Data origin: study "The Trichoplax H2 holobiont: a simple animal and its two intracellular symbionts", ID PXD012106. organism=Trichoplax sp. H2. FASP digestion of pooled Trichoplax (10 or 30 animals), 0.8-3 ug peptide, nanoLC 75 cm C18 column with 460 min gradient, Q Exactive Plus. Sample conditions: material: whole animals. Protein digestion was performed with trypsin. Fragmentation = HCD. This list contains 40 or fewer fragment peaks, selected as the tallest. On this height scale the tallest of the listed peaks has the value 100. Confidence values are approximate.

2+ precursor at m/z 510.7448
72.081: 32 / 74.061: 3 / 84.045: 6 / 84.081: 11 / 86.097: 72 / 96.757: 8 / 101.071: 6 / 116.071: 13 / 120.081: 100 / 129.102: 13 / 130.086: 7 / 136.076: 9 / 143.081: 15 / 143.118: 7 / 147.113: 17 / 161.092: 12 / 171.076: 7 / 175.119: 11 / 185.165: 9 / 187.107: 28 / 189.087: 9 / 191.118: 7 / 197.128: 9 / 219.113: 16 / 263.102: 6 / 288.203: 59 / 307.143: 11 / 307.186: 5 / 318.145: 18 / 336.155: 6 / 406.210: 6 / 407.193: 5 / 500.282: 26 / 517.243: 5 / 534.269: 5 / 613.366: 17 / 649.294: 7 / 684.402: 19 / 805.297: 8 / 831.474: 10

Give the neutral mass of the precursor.
1019.475 Da, i.e. (m/z − 1.00728) × 2.

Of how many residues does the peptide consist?
8 residues.

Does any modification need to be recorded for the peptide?
Yes, this peptide has cyclisation to pyroglutamate on the N-terminus and carbamidomethylation on C7.

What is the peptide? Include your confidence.
[-17.0265]-QLFDQVC[+57.0215]K
Estimated confidence: very high, 99%

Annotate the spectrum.
147.113 y1, 307.143 y2, 406.210 y3, 534.269 y4, 649.294 y5, 129.102 y1-H2O, 130.086 y1-NH3, 517.243 y4-NH3, 84.045 a1, 197.128 a2, 263.102 FD internal, 72.081 Imm-V, 84.081 Imm-K-NH3, 86.097 Imm-L/I, 101.071 Imm-Q, 120.081 Imm-F